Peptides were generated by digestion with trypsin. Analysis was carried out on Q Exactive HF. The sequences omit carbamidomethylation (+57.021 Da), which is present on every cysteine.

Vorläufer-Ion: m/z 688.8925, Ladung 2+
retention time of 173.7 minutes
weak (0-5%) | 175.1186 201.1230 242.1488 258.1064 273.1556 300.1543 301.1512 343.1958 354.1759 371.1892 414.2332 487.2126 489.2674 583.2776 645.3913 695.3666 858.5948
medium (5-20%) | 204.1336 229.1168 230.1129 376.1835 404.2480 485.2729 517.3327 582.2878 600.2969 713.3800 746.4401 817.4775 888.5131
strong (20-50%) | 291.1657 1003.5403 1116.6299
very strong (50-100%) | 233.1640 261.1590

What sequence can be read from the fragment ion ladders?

Precursor neutral mass is 1375.770 Da (m/z 688.8925, charge state 2+).

Stepping through the y ions from the C-terminus, beginning from water plus a proton (19.018):
y2 204.1336: +185.1158 = a gap, perhaps G + K
y3 291.1657: +87.0321 = S
y4 404.2480: +113.0823 = L/I
y5 517.3327: +113.0847 = L/I
y6 645.3913: +128.0586 = Q
y7 746.4401: +101.0488 = T
y8 817.4775: +71.0374 = A
y9 888.5131: +71.0356 = A
y10 1003.5403: +115.0272 = a mass that would fit D
y11 1116.6299: +113.0896 = L/I
From the end of the y ladder to the whole peptide (MH+): 260.15 = a gap, perhaps F + L/I

b ladder (N-terminus first), start = proton (1.007):
b2 261.1590: +260.1517 = a gap, perhaps F + L/I
b4 489.2674: +228.1084 = a gap, perhaps D + L/I, or E + V, or M + P

Partial sequence: [gap 260.1517]L[gap 115.0272]AATQLLS[gap 185.1158]. L is written for L/I.

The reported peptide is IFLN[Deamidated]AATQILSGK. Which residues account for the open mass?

Gap 260.1517 -> IF (260.152)
Gap 115.0272 -> N[Deamidated] (115.027)
Gap 185.1158 -> GK (185.116)
Whole peptide: calculated 1375.771 Da, measured 1375.770.

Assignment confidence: 0.99
Assignments:
mz,ion
204.1336,y2
291.1657,y3
404.2480,y4
517.3327,y5
645.3913,y6
746.4401,y7
817.4775,y8
888.5131,y9
1003.5403,y10
1116.6299,y11
261.1590,b2
489.2674,b4
273.1556,y3-H2O
233.1640,a2
201.1230,internal LS
229.1168,internal LN[Deamidated]
230.1129,internal TQ
242.1488,internal QI
258.1064,internal N[Deamidated]AA
300.1543,internal LN[Deamidated]A
301.1512,internal ATQ
343.1958,internal TQI
371.1892,internal LN[Deamidated]AA
376.1835,internal FLN[Deamidated]
414.2332,internal ATQI